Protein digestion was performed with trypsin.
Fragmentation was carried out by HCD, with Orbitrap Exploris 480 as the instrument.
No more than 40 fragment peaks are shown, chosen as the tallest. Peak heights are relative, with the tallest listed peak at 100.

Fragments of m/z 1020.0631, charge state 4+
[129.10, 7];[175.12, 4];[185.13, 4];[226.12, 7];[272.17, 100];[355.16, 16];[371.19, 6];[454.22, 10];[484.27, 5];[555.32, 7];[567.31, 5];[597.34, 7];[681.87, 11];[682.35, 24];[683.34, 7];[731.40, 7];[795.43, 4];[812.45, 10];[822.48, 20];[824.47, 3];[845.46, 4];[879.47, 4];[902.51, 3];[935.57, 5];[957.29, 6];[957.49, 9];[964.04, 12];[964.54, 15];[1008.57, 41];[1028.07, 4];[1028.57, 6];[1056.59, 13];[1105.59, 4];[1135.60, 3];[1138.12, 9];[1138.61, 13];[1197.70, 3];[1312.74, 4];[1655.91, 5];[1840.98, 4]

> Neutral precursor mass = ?
That works out to 4076.223 Da: (m/z − 1.00728) × 4.

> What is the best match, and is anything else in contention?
{"ALADLAKEPVPQEVIDLYGGAPLSFGIDYVIPKPIDPR": "probable, 90%"}

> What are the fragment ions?
272.17 is y2+; 1008.57 is b10+; 822.48 is y7+; 355.16 is int PQE; 964.54 is y17++ isotope; 1138.61 is y21++ isotope; 1056.59 is y20++; 964.04 is y17++; 681.87 is b13++; 812.45 is b8+; 1138.12 is y21++; 597.34 is y5+; 731.40 is b14++; 555.32 is b6+; 226.12 is int PQ; 1028.57 is y19++ isotope; 371.19 is b4+; 567.31 is int PQEVI; 935.57 is y8+; 845.46 is b16++; 1028.07 is y19++; 795.43 is b8-NH3+; 185.13 is b2+; 1312.74 is y11+; 175.12 is y1+; 1197.70 is y10+

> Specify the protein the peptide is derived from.
Malate dehydrogenase (Oxaloacetate-decarboxylating) (NADP(+)) (Amuc_2106, B2UPN7), residues 347 to 384.

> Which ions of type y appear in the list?
y1, y2, y5, y7, y8, y10, y11, y17, y19, y20 and y21.

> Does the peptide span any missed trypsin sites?
1: after K7.